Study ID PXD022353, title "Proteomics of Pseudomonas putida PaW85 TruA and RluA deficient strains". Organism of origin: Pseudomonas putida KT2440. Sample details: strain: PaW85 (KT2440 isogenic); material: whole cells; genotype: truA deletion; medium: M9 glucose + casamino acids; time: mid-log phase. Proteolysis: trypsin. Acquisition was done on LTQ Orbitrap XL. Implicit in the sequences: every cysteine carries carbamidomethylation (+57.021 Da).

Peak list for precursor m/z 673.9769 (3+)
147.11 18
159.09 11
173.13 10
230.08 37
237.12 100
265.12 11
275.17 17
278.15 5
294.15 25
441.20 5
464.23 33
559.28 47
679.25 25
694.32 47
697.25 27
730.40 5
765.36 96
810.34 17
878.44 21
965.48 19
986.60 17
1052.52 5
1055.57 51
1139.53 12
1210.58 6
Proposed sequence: TYGCGSAIASSSLATEWMK [99%]
Modified residues: only the fixed ones
Formula: C86H134N22O30S2
Calculated mass: 2018.9078 Da
Mass error: +0.5 ppm
Cleavages seen: 12 of 18
Taxon: Pseudomonas putida
Measured neutral mass: 2018.909 Da
Ion assignments:
147.11 18 y1
159.09 11 immonium W
173.13 10 none
230.08 37 none
237.12 100 a2
265.12 11 b2
275.17 17 none
278.15 5 y2
294.15 25 none
441.20 5 none
464.23 33 y3
559.28 47 none
679.25 25 b7-H2O
694.32 47 y5
697.25 27 b7
730.40 5 none
765.36 96 y6
810.34 17 b8
878.44 21 y7
965.48 19 y8
986.60 17 none
1052.52 5 y9
1055.57 51 none
1139.53 12 y10
1210.58 6 y11